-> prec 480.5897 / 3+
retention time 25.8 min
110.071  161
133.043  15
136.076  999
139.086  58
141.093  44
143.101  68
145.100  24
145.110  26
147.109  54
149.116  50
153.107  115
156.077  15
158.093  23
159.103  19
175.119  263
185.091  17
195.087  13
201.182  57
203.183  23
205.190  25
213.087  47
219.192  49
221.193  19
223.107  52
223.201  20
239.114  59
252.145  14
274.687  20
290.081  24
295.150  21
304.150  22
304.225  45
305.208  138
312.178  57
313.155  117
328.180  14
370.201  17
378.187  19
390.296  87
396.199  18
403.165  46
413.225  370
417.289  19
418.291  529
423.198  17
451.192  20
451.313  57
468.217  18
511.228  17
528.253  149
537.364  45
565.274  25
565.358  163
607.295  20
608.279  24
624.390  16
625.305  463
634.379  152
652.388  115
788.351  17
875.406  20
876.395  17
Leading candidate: (itraq8)-LFSYPDTHR
Confidence: 99%
Modifications: an iTRAQ 8-plex tag on the N-terminus | Elemental formula: C59[13C]7H98N17[15N]O18 | Explained intensity: 76% | Backbone bonds with an ion: 8 of 8 | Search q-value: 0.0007 | From protein: Catalase (cat, B9VJF7) | Protein positions: 354-362 | Order taken from the database: none
Identified fragments: 136.076 imm(Y) | 418.291 b1 | 625.305 y5 | 413.225 y3 | 175.119 y1 | 565.358 b2 | 110.071 imm(H) | 634.379 b3-H2O | 528.253 y4 | 313.155 y5++ | 652.388 b3 | 390.296 a1 | 239.114 int. TH | 312.178 y2 | 213.087 int. PD | 537.364 a2 | 608.279 y5-NH3 | 158.093 y1-NH3 | 304.150 y5-H2O++ | 295.150 y2-NH3 | 875.406 y7 | 451.192 int. PDTH | 607.295 y5-H2O | 396.199 y3-NH3 | 185.091 int. PD-CO | 511.228 y4-NH3

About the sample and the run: Cleavage enzyme: trypsin. The measurements were made on Q Exactive.